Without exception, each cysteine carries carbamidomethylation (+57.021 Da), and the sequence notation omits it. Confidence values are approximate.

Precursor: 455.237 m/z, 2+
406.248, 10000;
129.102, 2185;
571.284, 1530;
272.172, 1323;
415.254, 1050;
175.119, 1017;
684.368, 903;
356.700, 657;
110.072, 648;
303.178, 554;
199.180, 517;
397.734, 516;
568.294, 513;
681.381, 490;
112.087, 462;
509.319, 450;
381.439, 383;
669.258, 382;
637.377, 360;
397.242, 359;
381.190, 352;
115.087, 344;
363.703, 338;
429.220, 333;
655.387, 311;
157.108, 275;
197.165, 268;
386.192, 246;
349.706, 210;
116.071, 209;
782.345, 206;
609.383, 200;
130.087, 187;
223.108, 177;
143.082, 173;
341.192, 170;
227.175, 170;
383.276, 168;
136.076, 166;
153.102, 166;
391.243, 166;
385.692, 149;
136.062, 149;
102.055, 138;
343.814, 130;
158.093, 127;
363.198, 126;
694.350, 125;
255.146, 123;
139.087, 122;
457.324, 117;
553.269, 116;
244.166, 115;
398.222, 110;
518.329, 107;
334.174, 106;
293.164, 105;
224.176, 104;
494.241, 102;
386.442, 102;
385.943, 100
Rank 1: ILRGS[Phospho]QR [0.99]
Bonds covered: 4 of 6
From protein: Lethal(3)malignant brain tumor-like protein 3 (L3MBTL3, Q96JM7)
Protein positions: 202-208
Order taken from the database: G4-S5
Explained peaks:
prec-H3PO4 2+: 406.248
y1: 175.119
y2: 303.178
a2: 199.180
imm(R-NH3): 112.087
b5-H3PO4: 509.319
b6-H3PO4: 637.377
y4-H3PO4: 429.220
y1-H2O: 157.108
y6-H3PO4 2+: 349.706
b2: 227.175
b3: 383.276
y1-NH3: 158.093
y5-H3PO4 2+: 293.164

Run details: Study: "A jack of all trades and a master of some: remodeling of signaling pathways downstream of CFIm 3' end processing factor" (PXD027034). organism=Homo sapiens. The study examines the signalling pathways downstream of the mammalian 3' end processing factor CFIm. Human cell lines with siRNA knockdown or stable overexpression of CFIm25 (NUDT21) or CFIm68 (CPSF6) were profiled by multi-omics, including TMT-labelled proteome and phosphoproteome analysis. These runs are phosphopeptide-enriched TMT pools that each combine several conditions. Urea lysis, reduction and alkylation, Lys-C/trypsin digestion, C18 desalting, TMT 6-plex labelling, IMAC phosphopeptide enrichment; nano-LC C18 90 min gradient, Q Exactive HF, top-10 data-dependent acquisition. The sample: material: cultured cells (cell line). MS/MS acquired on Q Exactive HF.